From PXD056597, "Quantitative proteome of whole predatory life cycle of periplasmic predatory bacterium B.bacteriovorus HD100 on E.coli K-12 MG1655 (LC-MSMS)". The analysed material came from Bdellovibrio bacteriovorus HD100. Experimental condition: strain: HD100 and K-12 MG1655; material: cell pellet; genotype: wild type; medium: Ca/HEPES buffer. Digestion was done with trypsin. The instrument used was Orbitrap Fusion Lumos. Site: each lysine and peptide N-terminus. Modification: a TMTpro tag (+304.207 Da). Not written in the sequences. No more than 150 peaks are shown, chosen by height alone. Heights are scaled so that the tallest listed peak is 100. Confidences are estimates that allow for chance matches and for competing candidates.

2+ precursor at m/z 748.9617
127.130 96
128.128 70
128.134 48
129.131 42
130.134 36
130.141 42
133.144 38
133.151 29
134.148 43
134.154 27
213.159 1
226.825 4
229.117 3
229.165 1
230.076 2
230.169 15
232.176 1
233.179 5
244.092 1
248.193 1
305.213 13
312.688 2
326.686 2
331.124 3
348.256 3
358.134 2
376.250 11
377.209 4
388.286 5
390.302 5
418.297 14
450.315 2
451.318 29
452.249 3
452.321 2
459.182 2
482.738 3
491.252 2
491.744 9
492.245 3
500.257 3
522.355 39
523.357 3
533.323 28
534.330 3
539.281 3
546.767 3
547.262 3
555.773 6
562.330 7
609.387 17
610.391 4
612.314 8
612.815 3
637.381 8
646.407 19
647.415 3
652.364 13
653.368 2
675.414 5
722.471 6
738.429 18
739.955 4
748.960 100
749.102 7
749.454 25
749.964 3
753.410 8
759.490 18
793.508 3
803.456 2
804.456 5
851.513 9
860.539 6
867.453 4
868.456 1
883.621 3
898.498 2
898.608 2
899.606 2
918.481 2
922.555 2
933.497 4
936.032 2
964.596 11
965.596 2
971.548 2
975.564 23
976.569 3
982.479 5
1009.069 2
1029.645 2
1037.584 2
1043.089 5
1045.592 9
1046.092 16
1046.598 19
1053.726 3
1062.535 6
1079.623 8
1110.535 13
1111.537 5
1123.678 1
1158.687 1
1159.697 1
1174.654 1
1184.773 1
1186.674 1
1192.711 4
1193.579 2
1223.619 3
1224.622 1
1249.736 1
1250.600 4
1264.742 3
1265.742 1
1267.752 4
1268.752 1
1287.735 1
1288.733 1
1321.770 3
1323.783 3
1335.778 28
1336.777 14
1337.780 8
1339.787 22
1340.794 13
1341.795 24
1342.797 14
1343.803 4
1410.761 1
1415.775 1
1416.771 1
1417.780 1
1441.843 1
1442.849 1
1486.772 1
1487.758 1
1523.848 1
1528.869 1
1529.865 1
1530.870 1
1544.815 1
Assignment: LDLLTDAK
Assignment confidence: very high
Elemental formula: C55[13C]14H119N11[15N]4O20; Theoretical neutral mass: 1495.9107 Da; Precursor mass error: -1.2 ppm; Share of listed intensity explained: 62%; Bond coverage: 7 of 7; Source protein: Putative solute-binding periplasmic protein of ABC transport (ssuA, Q6MJM3); Position in protein: 330-337; Measured neutral mass: 1495.909 Da; Order not fixed by the main ion series: none
Fragment ions:
y1 451.318
y2 522.355
y3 637.381
y4 738.429
y5 851.513
y6 964.596
y7 1079.623
b1 418.297
b2 533.323
b3 646.407
b4 759.490
b5 860.539
b6 975.564
a1 390.302
precursor-H2O 2+ 739.955
precursor 2+ 748.960
cleaved tag 305.213
reporter ion 127.130
reporter ion 128.128
reporter ion 128.134
reporter ion 129.131
reporter ion 130.134
reporter ion 130.141
reporter ion 133.144
reporter ion 133.151
reporter ion 134.148
reporter ion 134.154
y1 M+1 452.321
y2 M+1 523.357
b2 M+1 534.330
b3 M+1 647.415
y6 M+1 965.596
b6 M+1 976.569
Probable second peptide in the scan: M(ox)SLTNDQIVEALSAK/3 at m/z 748.75, with b2 539.281, y3 609.387, b3 652.364, y4 722.471, b4 753.410, y5 793.508, b5 867.453, y6 922.555, b6 982.479, b7 1110.535, b8 1223.619